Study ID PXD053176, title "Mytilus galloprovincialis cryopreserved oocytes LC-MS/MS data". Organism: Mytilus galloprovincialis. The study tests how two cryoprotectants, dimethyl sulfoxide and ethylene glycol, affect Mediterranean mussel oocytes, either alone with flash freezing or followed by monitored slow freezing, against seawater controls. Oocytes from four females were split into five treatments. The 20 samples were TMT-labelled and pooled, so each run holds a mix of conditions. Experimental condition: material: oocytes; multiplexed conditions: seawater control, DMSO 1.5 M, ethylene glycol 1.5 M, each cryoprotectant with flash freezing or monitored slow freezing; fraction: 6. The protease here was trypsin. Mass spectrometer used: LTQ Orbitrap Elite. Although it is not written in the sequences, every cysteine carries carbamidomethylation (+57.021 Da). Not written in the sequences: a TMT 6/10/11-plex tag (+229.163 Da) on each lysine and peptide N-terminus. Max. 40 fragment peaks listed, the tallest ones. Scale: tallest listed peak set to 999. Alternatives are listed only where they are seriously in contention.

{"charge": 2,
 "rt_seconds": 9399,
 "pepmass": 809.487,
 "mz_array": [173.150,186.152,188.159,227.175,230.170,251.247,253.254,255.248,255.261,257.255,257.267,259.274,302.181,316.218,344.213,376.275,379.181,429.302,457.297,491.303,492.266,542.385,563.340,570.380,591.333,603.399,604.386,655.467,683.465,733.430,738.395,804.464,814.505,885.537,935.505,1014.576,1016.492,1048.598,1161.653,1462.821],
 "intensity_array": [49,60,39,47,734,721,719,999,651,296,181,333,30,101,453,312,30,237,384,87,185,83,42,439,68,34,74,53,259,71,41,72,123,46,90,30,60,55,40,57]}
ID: NLLLMAEIDK - secure, 99%
Monoisotopic mass: 1616.9577 Da
Intensity explained: 44%
Backbone bonds with an ion: 9 of 9
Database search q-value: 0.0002
Protein's organism: Mytilus galloprovincialis
Peak annotations:
- tag ion, 230.170
- b1, 344.213
- b3, 570.380
- b2, 457.297
- y1, 376.275
- b4, 683.465
- a2, 429.302
- b5, 814.505
- a1, 316.218
- y6, 935.505
- y2, 491.303
- a3, 542.385
- y3, 604.386
- y5, 804.464
- y4, 733.430
- y7, 1048.598
- a4, 655.467
- b6, 885.537
- b7, 1014.576